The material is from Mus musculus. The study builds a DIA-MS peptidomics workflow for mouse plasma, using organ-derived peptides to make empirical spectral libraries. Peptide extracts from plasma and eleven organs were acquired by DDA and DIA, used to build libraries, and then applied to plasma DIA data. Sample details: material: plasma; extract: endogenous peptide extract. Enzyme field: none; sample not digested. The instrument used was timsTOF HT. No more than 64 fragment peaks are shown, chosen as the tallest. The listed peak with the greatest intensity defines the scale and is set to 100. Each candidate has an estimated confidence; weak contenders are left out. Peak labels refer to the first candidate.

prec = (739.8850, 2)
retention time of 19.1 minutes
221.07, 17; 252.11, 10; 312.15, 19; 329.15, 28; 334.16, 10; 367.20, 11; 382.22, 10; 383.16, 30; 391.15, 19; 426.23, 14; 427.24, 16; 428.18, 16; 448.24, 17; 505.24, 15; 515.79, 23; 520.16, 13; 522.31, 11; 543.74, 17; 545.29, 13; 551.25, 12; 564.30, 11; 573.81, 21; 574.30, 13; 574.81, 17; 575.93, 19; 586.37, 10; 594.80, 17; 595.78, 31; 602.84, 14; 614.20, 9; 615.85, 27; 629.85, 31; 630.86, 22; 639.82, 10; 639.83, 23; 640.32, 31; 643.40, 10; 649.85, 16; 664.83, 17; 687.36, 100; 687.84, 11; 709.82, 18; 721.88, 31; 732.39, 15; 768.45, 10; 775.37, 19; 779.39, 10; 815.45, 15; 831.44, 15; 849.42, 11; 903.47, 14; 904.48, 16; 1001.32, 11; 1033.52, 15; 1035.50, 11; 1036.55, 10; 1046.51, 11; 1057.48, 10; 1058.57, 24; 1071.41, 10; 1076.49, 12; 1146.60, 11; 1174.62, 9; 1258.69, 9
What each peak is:
221.07,y2+ +DS
334.16,y3+ +L
1035.50,y9+
639.82,y11++ +KD
545.29,b5+
775.37,b7+ +TE
903.47,b8+ +K
1258.69,b11+ +ELL
629.85,b11++
687.36,b12++ +D
687.84,y12-NH3++
426.23,b4-H2O+
564.30,b10-H2O++
904.48,b8+ iso1
What it could be:
1. SLKDTTEKELLDS: 0.99
Modifications: none
Elemental formula: C62H107N15O26
Calculated mass: 1477.7512 Da
Share of listed intensity explained: 26%
Cleavages seen: 8 of 12
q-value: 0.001
Source protein: Prothrombin (F2, P19221)
Protein positions: 343-355
Species: Mus musculus
Order not fixed by the main ion series: S1-L2, K3-D4, T6-E7, E9-L10